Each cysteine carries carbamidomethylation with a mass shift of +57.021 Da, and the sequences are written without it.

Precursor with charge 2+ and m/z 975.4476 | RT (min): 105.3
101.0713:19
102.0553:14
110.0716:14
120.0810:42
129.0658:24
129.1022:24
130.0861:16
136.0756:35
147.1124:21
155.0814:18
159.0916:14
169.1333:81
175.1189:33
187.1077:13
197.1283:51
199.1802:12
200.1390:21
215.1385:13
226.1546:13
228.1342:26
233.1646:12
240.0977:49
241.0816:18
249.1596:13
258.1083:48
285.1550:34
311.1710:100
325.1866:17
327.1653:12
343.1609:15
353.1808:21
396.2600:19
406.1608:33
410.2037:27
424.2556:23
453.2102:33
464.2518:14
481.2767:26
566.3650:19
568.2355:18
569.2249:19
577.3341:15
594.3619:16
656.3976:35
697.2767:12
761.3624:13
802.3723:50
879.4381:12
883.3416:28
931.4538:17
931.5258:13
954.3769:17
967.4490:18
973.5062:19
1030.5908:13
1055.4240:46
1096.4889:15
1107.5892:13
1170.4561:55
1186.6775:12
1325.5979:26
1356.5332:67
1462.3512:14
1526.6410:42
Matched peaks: internal AG-CO 101.07, imm. E 102.06, internal AG 129.07, imm. Y 136.08, imm. W 159.09, a2 169.13, y1 175.12, b2 197.13, internal NL-CO 200.14, internal NL 228.13, internal AGQ[Deamidated] 258.11, internal NLG 285.16, b3 311.17, a4 396.26, b4 424.26, y3 453.21, b5-NH3 464.25, b5 481.28, a6 566.37, y4 568.24, b6-NH3 577.33, b6 594.36, y5 697.28, y7 883.34, y8 954.38, y9 1055.42, y10 1170.46, y11 1356.53, y13 1526.64
Possible identities:
- PVNLGLWDTAGQ[Deamidated]EDYDR (0.99)
PTMs: deamidation on Q12
Formula: C85H124N22O31
Theoretical neutral mass: 1948.8803 Da
Explained intensity: 58%
Cleavages seen: 13 of 16
Residues whose order the peaks leave open: P1-V2, G11-Q12, Y15-D16

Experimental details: Sample species: Homo sapiens. The protease here was trypsin. MS2 fragmentation method: HCD.